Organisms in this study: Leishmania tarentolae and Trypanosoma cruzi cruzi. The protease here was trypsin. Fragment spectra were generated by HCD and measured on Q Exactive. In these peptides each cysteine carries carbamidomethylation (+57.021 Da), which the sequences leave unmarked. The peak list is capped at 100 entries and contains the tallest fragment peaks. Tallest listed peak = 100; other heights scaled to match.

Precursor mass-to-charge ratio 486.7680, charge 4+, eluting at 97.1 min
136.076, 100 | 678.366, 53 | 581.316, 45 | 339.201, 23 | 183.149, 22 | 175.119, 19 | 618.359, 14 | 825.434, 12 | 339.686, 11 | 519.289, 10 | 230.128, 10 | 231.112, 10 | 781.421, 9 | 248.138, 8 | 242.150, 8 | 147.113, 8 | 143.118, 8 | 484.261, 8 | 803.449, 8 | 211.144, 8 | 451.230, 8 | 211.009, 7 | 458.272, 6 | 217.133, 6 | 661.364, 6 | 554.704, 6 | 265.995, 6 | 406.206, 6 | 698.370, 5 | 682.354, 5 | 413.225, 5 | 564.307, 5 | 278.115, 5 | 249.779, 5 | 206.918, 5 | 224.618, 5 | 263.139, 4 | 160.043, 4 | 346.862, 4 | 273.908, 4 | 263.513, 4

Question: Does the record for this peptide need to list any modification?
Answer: No, nothing to report.

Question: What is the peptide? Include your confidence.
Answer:
1. YNKLVYPLQFPPATHR (0.99)

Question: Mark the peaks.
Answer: 136.08 imm Y, 175.12 y1, 183.15 int. PL-CO, 211.14 int. PL, 242.15 int. LQ, 263.14 int. VY, 278.12 b2, 339.20 int. PLQ, 339.69 y6²⁺, 406.21 b3, 413.23 y3, 484.26 y4, 519.29 b4, 581.32 y5, 618.36 b5, 678.37 y6, 781.42 b6, 825.43 y7

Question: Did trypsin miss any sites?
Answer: 1 missed, following K3.

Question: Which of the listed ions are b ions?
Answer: b2, b3, b4, b5 and b6.